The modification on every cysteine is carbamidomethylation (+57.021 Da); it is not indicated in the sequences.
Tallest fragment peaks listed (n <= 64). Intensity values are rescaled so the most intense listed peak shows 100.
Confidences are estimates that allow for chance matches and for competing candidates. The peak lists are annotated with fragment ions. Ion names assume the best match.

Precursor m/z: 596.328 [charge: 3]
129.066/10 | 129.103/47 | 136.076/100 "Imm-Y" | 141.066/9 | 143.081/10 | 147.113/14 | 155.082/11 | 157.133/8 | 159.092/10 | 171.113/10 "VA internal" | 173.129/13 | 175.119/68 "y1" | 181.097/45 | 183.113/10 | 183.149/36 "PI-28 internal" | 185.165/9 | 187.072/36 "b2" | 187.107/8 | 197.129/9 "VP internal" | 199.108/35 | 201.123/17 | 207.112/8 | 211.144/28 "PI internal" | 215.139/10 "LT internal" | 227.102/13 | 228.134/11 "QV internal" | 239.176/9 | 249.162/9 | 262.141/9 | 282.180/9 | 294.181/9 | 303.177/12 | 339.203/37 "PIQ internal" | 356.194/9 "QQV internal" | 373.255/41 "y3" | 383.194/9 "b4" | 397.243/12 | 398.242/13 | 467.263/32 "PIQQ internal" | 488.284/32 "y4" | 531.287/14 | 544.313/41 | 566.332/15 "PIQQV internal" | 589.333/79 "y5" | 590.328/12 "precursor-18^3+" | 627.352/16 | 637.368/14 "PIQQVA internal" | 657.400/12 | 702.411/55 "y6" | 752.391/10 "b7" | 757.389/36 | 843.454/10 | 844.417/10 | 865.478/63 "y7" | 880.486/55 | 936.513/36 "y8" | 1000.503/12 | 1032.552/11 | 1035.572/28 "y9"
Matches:
1. ADVPIQQVAYLTDVVR (prob. 99%)
Modified residues: none
Chemical formula: C80H131N21O25
Intensity explained: 58%
Cleavages seen: 10 of 15
Taxon: Myxococcus xanthus
Neutral mass: 1785.962 Da

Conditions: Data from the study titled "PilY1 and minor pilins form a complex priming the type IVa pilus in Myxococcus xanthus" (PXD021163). Species: Myxococcus xanthus DK 1622. Recorded for this sample: strain: DK1622 derivative. Digestion enzyme: trypsin. Which instrument? Q Exactive.